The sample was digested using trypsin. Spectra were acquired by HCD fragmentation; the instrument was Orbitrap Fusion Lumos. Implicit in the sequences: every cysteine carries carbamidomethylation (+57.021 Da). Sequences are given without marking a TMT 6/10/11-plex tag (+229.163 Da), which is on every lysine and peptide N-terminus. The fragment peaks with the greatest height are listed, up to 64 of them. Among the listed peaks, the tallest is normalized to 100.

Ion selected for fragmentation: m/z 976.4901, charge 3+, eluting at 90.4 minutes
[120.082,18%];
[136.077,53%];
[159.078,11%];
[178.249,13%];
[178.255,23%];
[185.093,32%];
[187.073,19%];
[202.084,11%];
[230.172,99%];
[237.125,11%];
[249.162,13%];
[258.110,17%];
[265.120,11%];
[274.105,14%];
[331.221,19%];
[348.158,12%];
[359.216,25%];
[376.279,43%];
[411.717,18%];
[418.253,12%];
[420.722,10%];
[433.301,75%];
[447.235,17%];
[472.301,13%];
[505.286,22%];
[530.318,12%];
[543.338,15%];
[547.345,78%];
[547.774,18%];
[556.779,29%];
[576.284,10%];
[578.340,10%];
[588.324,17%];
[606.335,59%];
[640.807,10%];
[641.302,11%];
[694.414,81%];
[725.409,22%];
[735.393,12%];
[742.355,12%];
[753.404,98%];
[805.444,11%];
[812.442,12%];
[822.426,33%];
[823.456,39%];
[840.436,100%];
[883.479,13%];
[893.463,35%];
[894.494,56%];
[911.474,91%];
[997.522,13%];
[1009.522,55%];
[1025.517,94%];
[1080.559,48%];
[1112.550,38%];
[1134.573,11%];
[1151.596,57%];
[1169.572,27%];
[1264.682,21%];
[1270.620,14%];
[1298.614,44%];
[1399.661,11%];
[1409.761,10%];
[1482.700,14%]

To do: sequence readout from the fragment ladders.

The neutral mass is 2926.448 Da for the 3+ precursor at m/z 976.4901.

Starting from water plus a proton (19.018), the y series reads from the C-terminus:
y1 376.279: +357.261 = K(+229.16)
y2 433.301: +57.022 = G
y3 547.345: +114.044 = N
y4 694.414: +147.069 = F
y5 823.456: +129.042 = E
y6 894.494: +71.038 = A
y7 1009.522: +115.028 = D
y8 1080.559: +71.037 = A
y9 1151.596: +71.037 = A
y10 1264.682: +113.086 = L/I
Difference between MH+ and the last y ion: 1662.77 = a gap, not read here

Start at 1.007 (a proton) and follow the b series from the N-terminus:
b1 331.221: +330.214 = T with the terminal +229.16
b2 418.253: +87.032 = S
b3 505.286: +87.033 = S
b4 606.335: +101.049 = T
b5 753.404: +147.069 = F
b6 840.436: +87.032 = S
b7 911.474: +71.038 = A
b8 1025.517: +114.043 = N
b9 1112.550: +87.033 = S
b10 1169.572: +57.022 = G
b11 1298.614: +129.042 = E
b12 1399.661: +101.047 = T

Joining the ladders at b 1399.661 and y 1264.682: 264.12 = possibly T + Y

Putting the steps together: TSSTFSANSGET(264.12 Da)LAADAEFNGK. This is not a full sequence. Leu and Ile weigh the same, so both are written L.

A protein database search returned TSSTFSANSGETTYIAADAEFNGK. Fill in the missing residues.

264.12: TY, 264.111 by calculation
Calculated mass 2926.424 Da; observed 2926.448 Da.

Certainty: 99%
Ion assignments:
m/z 840.436: b6
m/z 230.172: cleaved tag
m/z 753.404: b5
m/z 1025.517: b8
m/z 911.474: b7
m/z 694.414: y4
m/z 547.345: y3
m/z 433.301: y2
m/z 606.335: b4
m/z 1151.596: y9
m/z 894.494: y6
m/z 1009.522: y7
m/z 136.077: immonium Y
m/z 1080.559: y8
m/z 1298.614: b11
m/z 376.279: y1
m/z 823.456: y5
m/z 1112.550: b9
m/z 893.463: b7-H2O
m/z 822.426: b6-H2O
m/z 1169.572: b10
m/z 725.409: a5
m/z 505.286: b3
m/z 1264.682: y10
m/z 187.073: internal GE
m/z 331.221: b1
m/z 120.082: immonium F
m/z 258.110: internal AAD
m/z 588.324: b4-H2O
m/z 1482.700: b13-H2O
m/z 274.105: internal SGE
m/z 1270.620: a11
m/z 883.479: a7
m/z 997.522: a8
m/z 418.253: b2
m/z 812.442: a6
m/z 735.393: b5-H2O
m/z 530.318: y3-NH3
m/z 348.158: internal AEF
m/z 805.444: y5-H2O
m/z 202.084: internal NS
m/z 265.120: internal TY
m/z 1134.573: y9-NH3
m/z 159.078: internal SA
m/z 1399.661: b12
m/z 237.125: internal TY-CO
m/z 578.340: a4